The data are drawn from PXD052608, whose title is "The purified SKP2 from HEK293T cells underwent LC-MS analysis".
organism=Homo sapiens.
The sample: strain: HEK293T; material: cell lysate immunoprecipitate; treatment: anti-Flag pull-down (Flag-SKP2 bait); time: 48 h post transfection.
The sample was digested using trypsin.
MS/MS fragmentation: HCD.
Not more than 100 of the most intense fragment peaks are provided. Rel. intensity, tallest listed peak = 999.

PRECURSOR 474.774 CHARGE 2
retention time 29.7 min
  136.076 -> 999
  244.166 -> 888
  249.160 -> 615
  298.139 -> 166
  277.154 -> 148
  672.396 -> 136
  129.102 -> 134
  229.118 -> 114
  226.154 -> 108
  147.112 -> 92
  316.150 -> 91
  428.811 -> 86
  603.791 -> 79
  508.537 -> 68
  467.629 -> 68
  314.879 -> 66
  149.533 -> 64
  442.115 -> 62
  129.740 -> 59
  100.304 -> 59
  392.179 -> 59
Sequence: LYIDSIPK, good, 90%
Modified residues: none
Molecular formula: C45H73N9O13
Monoisotopic mass: 947.5328 Da
Intensity explained: 85%
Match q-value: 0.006
Taxon: Homo sapiens
Precursor neutral mass: 947.533 Da
Peak labels: 129.102 y1-H2O, 136.076 imm(Y), 147.112 y1, 226.154 y2-H2O, 229.118 internal ID, 244.166 y2, 249.160 a2, 277.154 b2, 298.139 internal IDS-H2O, 316.150 internal IDS, 392.179 internal YID, 672.396 y6